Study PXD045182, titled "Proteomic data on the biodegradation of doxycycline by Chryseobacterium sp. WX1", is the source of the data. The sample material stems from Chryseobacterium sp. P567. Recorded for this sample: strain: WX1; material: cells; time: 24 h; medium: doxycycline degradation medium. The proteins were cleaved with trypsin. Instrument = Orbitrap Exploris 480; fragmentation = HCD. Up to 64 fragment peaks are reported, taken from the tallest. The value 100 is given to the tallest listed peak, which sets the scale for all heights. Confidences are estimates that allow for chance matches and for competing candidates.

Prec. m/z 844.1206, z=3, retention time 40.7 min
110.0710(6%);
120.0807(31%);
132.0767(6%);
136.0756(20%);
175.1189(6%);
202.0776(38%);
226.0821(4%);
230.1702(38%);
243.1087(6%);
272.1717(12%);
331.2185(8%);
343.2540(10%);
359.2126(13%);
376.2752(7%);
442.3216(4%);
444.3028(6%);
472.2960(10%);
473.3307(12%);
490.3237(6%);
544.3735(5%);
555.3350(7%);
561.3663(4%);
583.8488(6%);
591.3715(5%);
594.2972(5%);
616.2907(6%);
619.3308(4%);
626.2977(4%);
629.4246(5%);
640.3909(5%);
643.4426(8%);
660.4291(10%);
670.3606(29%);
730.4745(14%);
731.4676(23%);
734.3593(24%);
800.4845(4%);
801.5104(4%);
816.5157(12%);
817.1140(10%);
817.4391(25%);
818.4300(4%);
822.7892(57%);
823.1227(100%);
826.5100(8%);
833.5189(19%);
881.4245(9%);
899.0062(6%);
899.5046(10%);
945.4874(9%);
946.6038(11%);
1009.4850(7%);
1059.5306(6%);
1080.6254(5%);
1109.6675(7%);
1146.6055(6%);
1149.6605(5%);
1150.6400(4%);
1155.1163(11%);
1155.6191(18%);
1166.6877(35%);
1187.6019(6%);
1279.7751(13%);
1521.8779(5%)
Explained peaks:
- 175.1189: y(1) +R
- 272.1717: y(2) +P
- 629.4246: y(3) +K[TMT6plex]
- 833.5189: y(5) +GF
- 946.6038: y(6) +L
- 1109.6675: y(7) +Y
- 555.3350: y(7)(2+)
- 1166.6877: y(8) +G
- 583.8488: y(8)(2+)
- 1279.7751: y(9) +L
- 640.3909: y(9)(2+)
- 1521.8779: y(11) +NQ
- 899.0062: y(13)(2+) +FQ
- 359.2126: b(1) +[TMT6plex]-E
- 472.2960: b(2) +L
- 619.3308: b(3) +M[Oxidation]
- 734.3593: b(4) +D
- 881.4245: b(5) +F
- 1009.4850: b(6) +Q
- 1149.6605: y(8)-NH3
- 670.3606: b(4)-CH4SO
- 945.4874: b(6)-CH4SO
- 1059.5306: b(7)-CH4SO
- 331.2185: a(1)
- 444.3028: a(2)
- 822.7892: prec-CH4SO(3+)
- 120.0807: immonium F
- 136.0756: immonium Y
- 230.1702: whole tag
- 823.1227: prec-CH4SO(3+) 13C
- 899.5046: y(13)(2+) 13C
Potential peptides:
1. [TMT6plex]-ELM[Oxidation]DFQNQLGYLGFK[TMT6plex]PR | firm, 99%
Precursor mass error: -2.2 ppm
Bonds covered: 14 of 16
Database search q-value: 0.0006
Source protein: SusC/RagA family TonB-linked outer membrane protein (EU348_04210, A0A411DJ50)
Position in protein: 197-213
Observed mass: 2529.340 Da
Residues the ladder does not order: N7-Q8, G13-F14